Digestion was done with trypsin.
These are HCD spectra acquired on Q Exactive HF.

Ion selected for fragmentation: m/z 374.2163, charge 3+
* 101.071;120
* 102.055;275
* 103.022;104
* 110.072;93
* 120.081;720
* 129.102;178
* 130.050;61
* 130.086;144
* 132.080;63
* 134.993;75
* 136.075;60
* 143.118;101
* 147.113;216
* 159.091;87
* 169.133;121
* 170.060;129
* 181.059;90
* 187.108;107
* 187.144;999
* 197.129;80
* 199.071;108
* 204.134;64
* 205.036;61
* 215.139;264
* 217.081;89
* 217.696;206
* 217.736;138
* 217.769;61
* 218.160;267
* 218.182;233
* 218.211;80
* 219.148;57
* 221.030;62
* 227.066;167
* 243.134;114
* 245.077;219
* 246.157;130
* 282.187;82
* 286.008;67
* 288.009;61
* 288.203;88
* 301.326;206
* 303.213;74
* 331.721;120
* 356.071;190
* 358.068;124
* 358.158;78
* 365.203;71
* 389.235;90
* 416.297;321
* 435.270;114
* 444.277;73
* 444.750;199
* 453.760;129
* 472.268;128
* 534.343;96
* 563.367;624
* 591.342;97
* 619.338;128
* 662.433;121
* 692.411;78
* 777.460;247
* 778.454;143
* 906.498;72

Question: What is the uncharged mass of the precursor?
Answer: Subtract 1.00728 from the m/z and multiply the result by 3: 1119.627 Da.

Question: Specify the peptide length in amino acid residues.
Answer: It has 9 residues.

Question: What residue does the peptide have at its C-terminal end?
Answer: K = lysine.

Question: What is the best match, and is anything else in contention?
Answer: TLEDVFLRK
Posterior probability: 99%

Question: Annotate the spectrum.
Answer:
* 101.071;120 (n/a)
* 102.055;275 (imm. E)
* 103.022;104 (n/a)
* 110.072;93 (n/a)
* 120.081;720 (imm. F)
* 129.102;178 (y1-H2O)
* 130.050;61 (n/a)
* 130.086;144 (y1-NH3)
* 132.080;63 (n/a)
* 134.993;75 (n/a)
* 136.075;60 (n/a)
* 143.118;101 (n/a)
* 147.113;216 (y1)
* 159.091;87 (n/a)
* 169.133;121 (n/a)
* 170.060;129 (n/a)
* 181.059;90 (n/a)
* 187.108;107 (n/a)
* 187.144;999 (a2)
* 197.129;80 (b2-H2O)
* 199.071;108 (n/a)
* 204.134;64 (n/a)
* 205.036;61 (n/a)
* 215.139;264 (b2)
* 217.081;89 (ED-CO internal)
* 217.696;206 (n/a)
* 217.736;138 (n/a)
* 217.769;61 (n/a)
* 218.160;267 (n/a)
* 218.182;233 (n/a)
* 218.211;80 (n/a)
* 219.148;57 (n/a)
* 221.030;62 (n/a)
* 227.066;167 (ED-H2O internal)
* 243.134;114 (LE internal)
* 245.077;219 (ED internal)
* 246.157;130 (n/a)
* 282.187;82 (y4++)
* 286.008;67 (n/a)
* 288.009;61 (n/a)
* 288.203;88 (n/a)
* 301.326;206 (n/a)
* 303.213;74 (y2)
* 331.721;120 (y5++)
* 356.071;190 (n/a)
* 358.068;124 (n/a)
* 358.158;78 (LED internal)
* 365.203;71 (n/a)
* 389.235;90 (y6++)
* 416.297;321 (y3)
* 435.270;114 (n/a)
* 444.277;73 (n/a)
* 444.750;199 (y7-H2O++)
* 453.760;129 (y7++)
* 472.268;128 (n/a)
* 534.343;96 (n/a)
* 563.367;624 (y4)
* 591.342;97 (n/a)
* 619.338;128 (n/a)
* 662.433;121 (y5)
* 692.411;78 (n/a)
* 777.460;247 (y6)
* 778.454;143 (n/a)
* 906.498;72 (y7)